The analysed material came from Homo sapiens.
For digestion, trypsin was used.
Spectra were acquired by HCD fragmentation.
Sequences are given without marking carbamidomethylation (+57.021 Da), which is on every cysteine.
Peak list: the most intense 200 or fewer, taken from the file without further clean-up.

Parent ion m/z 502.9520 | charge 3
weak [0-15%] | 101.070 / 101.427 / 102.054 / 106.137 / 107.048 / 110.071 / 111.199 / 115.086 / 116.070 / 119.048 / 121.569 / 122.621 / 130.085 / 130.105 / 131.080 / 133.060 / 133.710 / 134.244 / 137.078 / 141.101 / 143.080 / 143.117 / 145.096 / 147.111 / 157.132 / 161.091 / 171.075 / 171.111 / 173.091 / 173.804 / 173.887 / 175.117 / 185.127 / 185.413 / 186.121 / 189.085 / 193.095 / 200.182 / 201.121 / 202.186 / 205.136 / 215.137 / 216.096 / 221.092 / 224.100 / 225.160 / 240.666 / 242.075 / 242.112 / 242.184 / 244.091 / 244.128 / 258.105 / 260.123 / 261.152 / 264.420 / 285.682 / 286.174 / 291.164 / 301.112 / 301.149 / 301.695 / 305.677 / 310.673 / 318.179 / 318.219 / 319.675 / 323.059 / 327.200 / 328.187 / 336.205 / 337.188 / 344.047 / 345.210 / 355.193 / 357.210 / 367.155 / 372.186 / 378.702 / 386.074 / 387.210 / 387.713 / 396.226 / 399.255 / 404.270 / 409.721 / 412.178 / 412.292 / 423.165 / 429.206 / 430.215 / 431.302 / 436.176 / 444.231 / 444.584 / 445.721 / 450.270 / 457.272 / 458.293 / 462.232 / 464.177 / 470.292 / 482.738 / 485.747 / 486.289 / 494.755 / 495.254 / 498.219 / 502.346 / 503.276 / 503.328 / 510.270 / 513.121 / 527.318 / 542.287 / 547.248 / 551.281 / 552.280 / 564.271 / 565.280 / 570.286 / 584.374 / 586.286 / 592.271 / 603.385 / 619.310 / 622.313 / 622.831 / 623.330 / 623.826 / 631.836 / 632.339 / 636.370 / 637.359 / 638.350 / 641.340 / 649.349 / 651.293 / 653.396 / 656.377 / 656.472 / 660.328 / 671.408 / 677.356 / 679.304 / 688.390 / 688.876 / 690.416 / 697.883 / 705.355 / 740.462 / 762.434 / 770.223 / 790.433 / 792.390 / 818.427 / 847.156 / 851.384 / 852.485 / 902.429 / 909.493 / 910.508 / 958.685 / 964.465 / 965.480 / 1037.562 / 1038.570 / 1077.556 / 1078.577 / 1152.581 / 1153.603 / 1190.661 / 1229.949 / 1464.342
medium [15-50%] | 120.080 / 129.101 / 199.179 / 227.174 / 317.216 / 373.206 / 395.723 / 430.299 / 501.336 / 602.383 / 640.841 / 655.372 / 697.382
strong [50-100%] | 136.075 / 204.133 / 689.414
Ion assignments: 101.070: imm(Q), 129.101: y1-H2O, 130.085: y1-NH3, 130.105: y1-H2O+i, 136.075: imm(Y), 137.078: imm(Y)+i, 143.117: IG-CO internal, 145.096: TA-CO internal, 147.111: y1, 157.132: AL-CO internal, 161.091: ST-CO internal, 171.075: ST-H2O internal, 171.111: IG internal, 173.091: TA internal, 185.127: AL internal, 186.121: y2-H2O, 189.085: ST internal, 193.095: GY-CO internal, 199.179: a2, 200.182: a2+i, 204.133: y2, 205.136: y2+i, 216.096: DQ-CO internal, 221.092: GY internal, 227.174: b2, 242.112: STA-H2O internal, 242.184: LK internal, 244.091: DQ internal, 244.128: KD internal, 260.123: STA internal, 286.174: TAL internal, 291.164: b5-NH3^2, 301.112: DQG internal, 301.695: y6^2, 317.216: y3, 318.219: y3+i, 319.675: b6-NH3^2, 328.187: b6^2, 336.205: y7-H2O^2, 345.210: y7^2, 357.210: LKD internal, 372.186: KDQ internal, 373.206: STAL internal, 399.255: TALI internal, 409.721: b7^2, 429.206: KDQG internal, 430.299: y4, 431.302: y4+i, 436.176: QGYS internal, 444.231: b8-H2O^2, 464.177: DQGY internal, 470.292: b4, 494.755: b9-H2O^2, 501.336: y5, 510.270: y10-H2O^2, 584.374: y6-H2O, 602.383: y6, 603.385: y6+i, 631.836: y12-H2O^2, 632.339: y12-H2O^2+i, 637.359: b6-H2O, 638.350: b6-NH3, 640.841: y12^2, 641.340: y12^2+i, 655.372: b6, 656.377: b6+i, 671.408: y7-H2O, 688.876: y13-NH3^2, 689.414: y7, 690.416: y7+i, 697.382: y13^2, 697.883: y13^2+i, 818.427: b7, 852.485: y8, 909.493: y9, 1037.562: y10, 1038.570: y10+i, 1077.556: b10, 1152.581: y11
Best candidate: LLKDQGYSTALIGK
Probability: 0.99
Alternatives: -
Modified residues: none; Mass error: -7.4 ppm; Cleavages seen: 13 of 13; Protein's organism: Homo sapiens; Precursor neutral mass: 1505.834 Da